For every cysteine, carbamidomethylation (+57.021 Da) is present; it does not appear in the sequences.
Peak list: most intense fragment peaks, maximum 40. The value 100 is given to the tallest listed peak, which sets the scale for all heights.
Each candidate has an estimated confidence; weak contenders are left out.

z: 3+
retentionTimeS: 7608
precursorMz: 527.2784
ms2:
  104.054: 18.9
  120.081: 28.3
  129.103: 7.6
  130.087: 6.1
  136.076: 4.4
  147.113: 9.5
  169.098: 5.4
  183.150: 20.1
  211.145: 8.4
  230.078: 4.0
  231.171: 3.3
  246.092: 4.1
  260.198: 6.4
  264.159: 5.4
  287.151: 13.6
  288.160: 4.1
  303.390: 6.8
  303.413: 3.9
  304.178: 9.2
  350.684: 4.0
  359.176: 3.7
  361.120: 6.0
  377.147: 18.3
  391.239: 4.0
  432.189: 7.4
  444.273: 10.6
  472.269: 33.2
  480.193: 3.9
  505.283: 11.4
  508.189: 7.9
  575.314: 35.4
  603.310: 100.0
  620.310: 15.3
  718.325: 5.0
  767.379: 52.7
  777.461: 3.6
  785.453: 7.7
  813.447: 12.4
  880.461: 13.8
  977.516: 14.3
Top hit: FRPAMPLFDNMIK
Assignment confidence: 99%
Chemical formula: C73H114N18O17S2; Calculated mass: 1578.8051 Da; Precursor error: +5.2 ppm; Share of listed intensity explained: 92%; Backbone bonds with an ion: 10 of 12; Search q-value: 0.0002; Protein match: Isochorismatase domain-containing protein 1 (Dmel\CG3663, Q9W127); Protein positions: 24-36; Protein's organism: Drosophila melanogaster; Stretches of unproven order: F1-R2, P3-A4
Interpreted peaks: Imm-M = 104.054; Imm-F = 120.081; y1-H2O = 129.103; y1-NH3 = 130.087; y1 = 147.113; int(PA) = 169.098; int(PL-CO) = 183.150; int(PL) = 211.145; int(DN) = 230.078; int(NM) = 246.092; y2 = 260.198; b2-NH3 = 287.151; b2 = 304.178; b6²⁺ = 350.684; int(NMI) = 359.176; int(DNM) = 361.120; int(FDN) = 377.147; y3 = 391.239; a4 = 444.273; b4 = 472.269; y4 = 505.283; int(FDNM) = 508.189; a5 = 575.314; b5 = 603.310; y5 = 620.310; int(PLFDNM) = 718.325; y6 = 767.379; a7 = 785.453; b7 = 813.447; y7 = 880.461; y8 = 977.516

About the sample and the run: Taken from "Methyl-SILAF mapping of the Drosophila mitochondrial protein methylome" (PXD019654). organism=Drosophila melanogaster. Protein cleavage by trypsin. Frag. method: HCD.